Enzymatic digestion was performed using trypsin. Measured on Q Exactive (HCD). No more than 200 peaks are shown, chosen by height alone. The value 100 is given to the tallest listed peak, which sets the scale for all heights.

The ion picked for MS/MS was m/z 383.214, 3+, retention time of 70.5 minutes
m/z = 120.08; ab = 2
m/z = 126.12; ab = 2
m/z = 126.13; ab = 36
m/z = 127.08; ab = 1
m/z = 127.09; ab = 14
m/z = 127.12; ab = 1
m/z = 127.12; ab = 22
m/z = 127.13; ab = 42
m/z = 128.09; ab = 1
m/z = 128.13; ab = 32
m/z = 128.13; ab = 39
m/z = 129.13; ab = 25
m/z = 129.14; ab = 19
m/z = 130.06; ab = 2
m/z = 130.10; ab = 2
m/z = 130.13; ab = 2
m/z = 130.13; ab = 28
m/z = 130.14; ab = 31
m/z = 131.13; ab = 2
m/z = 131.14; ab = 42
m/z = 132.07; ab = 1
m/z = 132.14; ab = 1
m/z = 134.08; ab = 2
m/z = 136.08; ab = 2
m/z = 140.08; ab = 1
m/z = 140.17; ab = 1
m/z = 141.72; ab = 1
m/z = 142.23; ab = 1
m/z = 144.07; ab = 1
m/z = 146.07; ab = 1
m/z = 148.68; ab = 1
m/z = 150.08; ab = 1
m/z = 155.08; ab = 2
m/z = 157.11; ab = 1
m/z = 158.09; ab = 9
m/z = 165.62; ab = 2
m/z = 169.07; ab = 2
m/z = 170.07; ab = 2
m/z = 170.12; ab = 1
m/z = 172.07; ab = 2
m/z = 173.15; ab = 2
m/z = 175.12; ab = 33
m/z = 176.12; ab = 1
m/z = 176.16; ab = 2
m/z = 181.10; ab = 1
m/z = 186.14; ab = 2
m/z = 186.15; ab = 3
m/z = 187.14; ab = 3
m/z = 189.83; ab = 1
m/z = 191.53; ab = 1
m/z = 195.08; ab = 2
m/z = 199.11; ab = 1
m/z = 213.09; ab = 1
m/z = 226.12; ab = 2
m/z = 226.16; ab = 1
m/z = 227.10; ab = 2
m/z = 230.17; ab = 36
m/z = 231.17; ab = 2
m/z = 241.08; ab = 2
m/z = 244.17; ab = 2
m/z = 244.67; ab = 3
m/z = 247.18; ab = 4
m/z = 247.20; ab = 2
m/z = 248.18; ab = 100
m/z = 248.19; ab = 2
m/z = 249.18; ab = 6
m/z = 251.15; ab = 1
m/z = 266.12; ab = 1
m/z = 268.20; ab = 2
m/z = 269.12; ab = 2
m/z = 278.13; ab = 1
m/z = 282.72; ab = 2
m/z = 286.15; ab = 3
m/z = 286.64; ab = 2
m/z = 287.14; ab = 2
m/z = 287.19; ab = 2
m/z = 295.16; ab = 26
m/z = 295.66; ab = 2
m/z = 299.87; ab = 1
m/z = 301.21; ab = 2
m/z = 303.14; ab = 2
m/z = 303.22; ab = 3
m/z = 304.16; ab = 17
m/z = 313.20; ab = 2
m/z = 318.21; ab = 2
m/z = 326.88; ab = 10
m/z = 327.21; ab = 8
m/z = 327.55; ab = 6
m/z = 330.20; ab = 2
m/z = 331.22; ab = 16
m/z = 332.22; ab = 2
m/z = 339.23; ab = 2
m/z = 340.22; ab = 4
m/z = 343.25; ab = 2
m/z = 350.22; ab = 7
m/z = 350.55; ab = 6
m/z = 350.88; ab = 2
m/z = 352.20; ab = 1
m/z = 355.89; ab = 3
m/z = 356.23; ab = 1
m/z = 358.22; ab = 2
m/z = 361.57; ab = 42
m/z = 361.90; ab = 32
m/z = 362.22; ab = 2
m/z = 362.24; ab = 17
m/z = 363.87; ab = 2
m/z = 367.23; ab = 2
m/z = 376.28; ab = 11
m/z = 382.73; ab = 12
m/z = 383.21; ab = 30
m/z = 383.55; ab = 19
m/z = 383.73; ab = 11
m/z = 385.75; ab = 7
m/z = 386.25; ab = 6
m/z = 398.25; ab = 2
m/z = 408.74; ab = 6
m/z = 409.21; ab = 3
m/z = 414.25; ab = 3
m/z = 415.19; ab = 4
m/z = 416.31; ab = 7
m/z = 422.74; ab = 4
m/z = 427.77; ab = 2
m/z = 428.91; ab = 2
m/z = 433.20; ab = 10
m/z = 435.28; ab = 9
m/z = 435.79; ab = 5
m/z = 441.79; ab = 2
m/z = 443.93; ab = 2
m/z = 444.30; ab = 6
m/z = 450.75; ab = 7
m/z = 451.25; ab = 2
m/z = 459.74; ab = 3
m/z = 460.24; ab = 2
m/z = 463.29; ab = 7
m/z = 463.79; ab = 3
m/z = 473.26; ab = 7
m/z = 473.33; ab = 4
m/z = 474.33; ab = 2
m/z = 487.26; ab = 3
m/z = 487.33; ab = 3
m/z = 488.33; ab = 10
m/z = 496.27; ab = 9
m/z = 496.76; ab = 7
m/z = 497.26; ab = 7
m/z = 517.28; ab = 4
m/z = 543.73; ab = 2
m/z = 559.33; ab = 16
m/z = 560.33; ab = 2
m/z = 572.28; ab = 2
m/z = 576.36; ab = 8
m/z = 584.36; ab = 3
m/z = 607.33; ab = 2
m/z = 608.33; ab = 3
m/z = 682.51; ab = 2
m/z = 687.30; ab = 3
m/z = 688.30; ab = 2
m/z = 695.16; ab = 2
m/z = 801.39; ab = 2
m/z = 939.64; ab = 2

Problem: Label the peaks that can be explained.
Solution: y1 +R 175.12; y2 +E 304.16; y3 +E 433.20; y4²⁺ +R 295.16; y6²⁺ +LD 409.21; b1 +[TMT6plex]-T 331.22; b2 +L 444.30; b3 +D 559.33; b4²⁺ +R 358.22; b5²⁺ +E 422.74; b6²⁺ +E 487.26; y1-H2O 157.11; y1-NH3 158.09; y2-H2O 286.15; y2-NH3 287.14; y3-H2O 415.19; y4-NH3 572.28; y4-NH3²⁺ 286.64; y5-NH3 687.30; a1 303.22; a2 416.31; precursor³⁺ 383.21; cleaved tag 230.17; reporter 126.12; reporter 126.13; reporter 127.12; reporter 127.12; reporter 127.13; reporter 128.13; reporter 128.13; reporter 129.13; reporter 129.14; reporter 130.13; reporter 130.13; reporter 130.14; reporter 131.13; reporter 131.14; reporter M+1 132.14; y1 M+1 176.12; cleaved tag M+1 231.17; y4²⁺ M+1 295.66; b1 M+1 332.22; precursor³⁺ M+1 383.55; b3 M+1 560.33

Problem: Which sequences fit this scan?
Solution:
1) [TMT6plex]-TLDREER	99%

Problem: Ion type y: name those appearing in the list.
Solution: y1, y2, y3, y4 and y6.